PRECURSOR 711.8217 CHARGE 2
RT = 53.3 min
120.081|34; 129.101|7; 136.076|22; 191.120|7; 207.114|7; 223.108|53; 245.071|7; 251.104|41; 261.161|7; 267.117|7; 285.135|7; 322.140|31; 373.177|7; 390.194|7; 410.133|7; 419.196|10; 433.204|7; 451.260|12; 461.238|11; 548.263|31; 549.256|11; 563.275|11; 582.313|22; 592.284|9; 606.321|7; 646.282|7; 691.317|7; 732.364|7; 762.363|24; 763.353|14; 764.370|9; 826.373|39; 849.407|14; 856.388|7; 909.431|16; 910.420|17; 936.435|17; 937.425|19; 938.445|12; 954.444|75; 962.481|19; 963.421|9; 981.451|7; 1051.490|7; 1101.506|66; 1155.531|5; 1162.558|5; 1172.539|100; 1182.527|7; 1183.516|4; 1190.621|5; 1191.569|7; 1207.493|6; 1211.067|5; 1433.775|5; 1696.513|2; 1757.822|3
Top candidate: SYAFQDEMYIR - high, 99%
Mods: none
Calculated mass: 1421.6286 Da
Bond coverage: 6 of 10
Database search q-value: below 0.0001
Assignments:
- imm. F, 120.081
- imm. Y, 136.076
- a2, 223.108
- b2, 251.104
- b3, 322.140
- y3, 451.260
- y4, 582.313
- y6, 826.373
- y7-18, 936.435
- y7-17, 937.425
- y7, 954.444
- y8, 1101.506
- y9-17, 1155.531
- y9, 1172.539

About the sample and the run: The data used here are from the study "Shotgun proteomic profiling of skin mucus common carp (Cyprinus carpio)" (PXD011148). The sample originates from Cyprinus carpio. Conditions of this sample: material: skin mucus; treatment: Ichthyophthirius multifiliis exposure by cohabitation; time: 1 day post-exposure; group: exposed 1 day. Digestion of the proteins employed trypsin. Instrument = TripleTOF 5600.